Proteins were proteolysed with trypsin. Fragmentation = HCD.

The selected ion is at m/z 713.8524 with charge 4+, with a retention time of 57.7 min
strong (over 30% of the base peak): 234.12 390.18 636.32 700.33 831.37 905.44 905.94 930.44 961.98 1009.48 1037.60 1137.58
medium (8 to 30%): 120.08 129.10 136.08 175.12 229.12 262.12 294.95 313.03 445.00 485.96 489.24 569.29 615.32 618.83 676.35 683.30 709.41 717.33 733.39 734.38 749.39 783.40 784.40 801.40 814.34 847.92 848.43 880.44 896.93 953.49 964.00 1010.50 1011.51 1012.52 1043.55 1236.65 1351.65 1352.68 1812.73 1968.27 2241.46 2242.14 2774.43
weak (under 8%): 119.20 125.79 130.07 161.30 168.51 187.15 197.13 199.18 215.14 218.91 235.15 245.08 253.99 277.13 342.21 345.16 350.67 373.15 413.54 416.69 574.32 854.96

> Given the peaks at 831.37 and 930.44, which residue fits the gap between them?
The spacing of 99.07 matches valine (V), whose residue mass is 99.07.

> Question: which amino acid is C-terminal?
The residue is arginine (R).

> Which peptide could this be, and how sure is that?
NKVDENMVIDETLDVKEMIFNAER - firm

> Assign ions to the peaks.
  120.08 F immonium
  175.12 y1+
  187.15 TL-CO internal
  197.13 TL-H2O internal
  215.14 TL internal
  229.12 ID internal
  234.12 FN-CO internal
  245.08 DE internal
  262.12 FN internal
  342.21 b3+
  345.16 NMV internal
  350.67 b6++
  489.24 y4+
  569.29 y9++
  618.83 y10++
  636.32 y5+
  676.35 y11++
  683.30 b6-NH3+
  700.33 b6+
  749.39 y6+
  783.40 y13++
  814.34 b7-NH3+
  831.37 b7+
  847.92 y14++
  880.44 y7+
  896.93 y15-NH3++
  905.44 y15++
  905.94 y15++ M+1
  930.44 b8+
  961.98 y16++
  1009.48 y8+
  1011.51 y17++
  1137.58 y9+
  1236.65 y10+
  1351.65 y11+

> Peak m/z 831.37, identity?
mz=831.37; ion=b7+; description=the first 7 residues (NKVDENM), charge 1+